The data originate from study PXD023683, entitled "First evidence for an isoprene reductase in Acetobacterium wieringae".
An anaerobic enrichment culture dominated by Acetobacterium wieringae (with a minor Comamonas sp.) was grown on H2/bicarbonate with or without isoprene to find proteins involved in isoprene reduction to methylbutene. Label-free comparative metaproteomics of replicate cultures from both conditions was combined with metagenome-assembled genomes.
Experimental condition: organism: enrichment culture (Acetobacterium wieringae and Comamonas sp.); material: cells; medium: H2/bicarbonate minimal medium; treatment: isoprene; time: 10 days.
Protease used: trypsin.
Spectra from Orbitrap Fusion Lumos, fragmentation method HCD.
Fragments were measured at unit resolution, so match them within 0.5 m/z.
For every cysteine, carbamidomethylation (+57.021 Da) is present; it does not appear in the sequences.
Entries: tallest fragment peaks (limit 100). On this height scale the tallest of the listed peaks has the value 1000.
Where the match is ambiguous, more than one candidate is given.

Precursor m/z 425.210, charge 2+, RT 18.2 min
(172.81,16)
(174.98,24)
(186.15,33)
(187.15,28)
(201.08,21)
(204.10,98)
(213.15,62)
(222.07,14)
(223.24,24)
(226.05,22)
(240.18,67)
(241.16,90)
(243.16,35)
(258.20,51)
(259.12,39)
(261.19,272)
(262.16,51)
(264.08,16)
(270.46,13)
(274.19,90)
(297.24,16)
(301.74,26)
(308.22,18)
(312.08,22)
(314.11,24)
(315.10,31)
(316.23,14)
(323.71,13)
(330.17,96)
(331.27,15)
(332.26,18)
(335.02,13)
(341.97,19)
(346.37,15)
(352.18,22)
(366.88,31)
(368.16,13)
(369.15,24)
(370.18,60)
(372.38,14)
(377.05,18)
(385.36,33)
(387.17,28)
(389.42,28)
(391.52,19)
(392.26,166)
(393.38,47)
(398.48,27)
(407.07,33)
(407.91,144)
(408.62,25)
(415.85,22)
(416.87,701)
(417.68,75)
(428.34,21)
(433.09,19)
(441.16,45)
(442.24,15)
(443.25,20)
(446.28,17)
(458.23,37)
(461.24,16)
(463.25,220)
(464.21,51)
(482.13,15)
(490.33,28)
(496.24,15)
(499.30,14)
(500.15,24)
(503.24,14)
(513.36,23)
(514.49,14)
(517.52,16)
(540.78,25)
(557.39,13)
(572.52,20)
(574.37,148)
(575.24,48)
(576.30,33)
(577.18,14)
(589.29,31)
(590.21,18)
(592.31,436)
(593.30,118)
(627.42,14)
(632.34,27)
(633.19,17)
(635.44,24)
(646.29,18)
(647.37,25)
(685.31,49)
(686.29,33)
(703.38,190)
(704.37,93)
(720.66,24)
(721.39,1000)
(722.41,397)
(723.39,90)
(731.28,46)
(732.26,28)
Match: KEEAMGGK
Chance of being right: 99%
PTMs: none
Chemical formula: C34H60N10O13S
Cleavages seen: 7 of 7
Ion assignments:
  721.39 y7+
  592.31 y6+
  722.41 y7+ 13C
  261.19 y3+
  463.25 y5+
  703.38 b7+
  392.26 y4+
  574.37 y6-H2O+
  593.30 y6+ 13C
  204.10 y2+
  241.16 b2-NH3+
  240.18 b2-H2O+
  370.18 b3-NH3+
  464.21 y5+ 13C
  258.20 b2+
  685.31 b7-H2O+
  393.38 y4+ 13C
  458.23 b4+
  243.16 y3-H2O+
  186.15 y2-H2O+
  589.29 b5+
  387.17 b3+
  369.15 b3-H2O+